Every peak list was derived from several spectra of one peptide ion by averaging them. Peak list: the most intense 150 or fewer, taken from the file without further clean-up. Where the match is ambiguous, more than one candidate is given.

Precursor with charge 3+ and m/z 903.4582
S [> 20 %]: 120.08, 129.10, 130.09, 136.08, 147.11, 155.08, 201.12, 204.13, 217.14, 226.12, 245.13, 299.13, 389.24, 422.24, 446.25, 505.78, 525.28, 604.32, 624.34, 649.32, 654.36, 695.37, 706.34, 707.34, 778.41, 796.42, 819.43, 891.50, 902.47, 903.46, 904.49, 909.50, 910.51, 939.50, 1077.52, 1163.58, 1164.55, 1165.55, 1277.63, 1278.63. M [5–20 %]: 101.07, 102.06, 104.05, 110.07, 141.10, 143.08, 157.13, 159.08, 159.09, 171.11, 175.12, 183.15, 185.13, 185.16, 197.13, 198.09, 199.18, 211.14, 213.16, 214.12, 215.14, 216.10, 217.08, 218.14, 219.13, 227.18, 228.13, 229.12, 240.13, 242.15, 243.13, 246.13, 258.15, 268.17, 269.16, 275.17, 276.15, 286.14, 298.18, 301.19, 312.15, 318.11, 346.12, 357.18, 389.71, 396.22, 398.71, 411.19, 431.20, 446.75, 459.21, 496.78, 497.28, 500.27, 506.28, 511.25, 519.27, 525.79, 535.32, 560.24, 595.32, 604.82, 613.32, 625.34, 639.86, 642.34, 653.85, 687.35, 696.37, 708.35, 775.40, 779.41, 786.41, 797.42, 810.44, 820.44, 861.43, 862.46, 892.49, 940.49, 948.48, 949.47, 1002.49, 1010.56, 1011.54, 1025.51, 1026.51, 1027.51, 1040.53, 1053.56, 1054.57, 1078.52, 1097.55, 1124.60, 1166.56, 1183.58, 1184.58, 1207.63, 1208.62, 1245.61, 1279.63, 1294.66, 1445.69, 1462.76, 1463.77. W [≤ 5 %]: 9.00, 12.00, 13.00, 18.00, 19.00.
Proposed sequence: GDKLC[Carbamidomethyl]LVTDATAPAGAN[Deamidated]IEQFIFAGK (0.90)
PTMs: carbamidomethylation on C5 and deamidation on N17 | Chemical formula: C120H190N30O39S | Monoisotopic mass: 2707.3527 Da | Backbone bonds with an ion: 11 of 25 | From protein: N-acetylglucosamine-6-phosphate deacetylase (nagA, P0AF18)
Fragment matches:
- immonium F, 120.08
- y(1)-H2O, 129.10
- y(1), 147.11
- y(1)-NH3, 130.09
- prec^3+, 903.46
- y(4), 422.24
- y(8), 939.50
- y(2), 204.13
- y(3)-NH3, 258.15
- b(7), 786.41
- y(8) iso1, 940.49
- y(3), 275.17
- y(5)^2+, 268.17
- immonium Q, 101.07
- y(14), 1463.77
- b(12), 1245.61
- immonium E, 102.06
- b(6), 687.35
- y(7), 810.44
- b(9), 1002.49
- y(5), 535.32
- b(4)-H2O, 396.22

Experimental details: Sample source (organism): Escherichia coli. The data were collected using HCD fragmentation.